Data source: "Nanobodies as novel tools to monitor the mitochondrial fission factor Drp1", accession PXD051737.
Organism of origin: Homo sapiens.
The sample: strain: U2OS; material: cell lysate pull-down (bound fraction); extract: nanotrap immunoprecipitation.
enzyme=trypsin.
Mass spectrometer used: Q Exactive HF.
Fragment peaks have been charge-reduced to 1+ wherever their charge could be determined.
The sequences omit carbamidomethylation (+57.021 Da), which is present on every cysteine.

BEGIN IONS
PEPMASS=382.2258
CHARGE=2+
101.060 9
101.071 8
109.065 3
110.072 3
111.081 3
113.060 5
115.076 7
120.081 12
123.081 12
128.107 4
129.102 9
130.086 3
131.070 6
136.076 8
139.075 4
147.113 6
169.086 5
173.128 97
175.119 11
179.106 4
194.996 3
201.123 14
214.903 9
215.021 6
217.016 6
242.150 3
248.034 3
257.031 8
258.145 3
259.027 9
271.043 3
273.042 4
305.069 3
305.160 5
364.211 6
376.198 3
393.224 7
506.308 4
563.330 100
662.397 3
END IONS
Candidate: TVGLAFR (98%)
Chemical formula: C35H58N10O9
Calculated monoisotopic mass: 762.4388 Da
Backbone bonds with an ion: 5 of 6
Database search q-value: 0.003
Protein's organism: Homo sapiens
Cleavage: one end was not made by the enzyme
Annotated peaks: {"y5": 563.330, "a2": 173.128, "b2": 201.123, "imm F": 120.081, "y1": 175.119, "y3": 393.224, "y2-NH3": 305.160, "y4": 506.308, "y6": 662.397, "b3": 258.145, "GLA internal": 242.150, "y3-NH3": 376.198}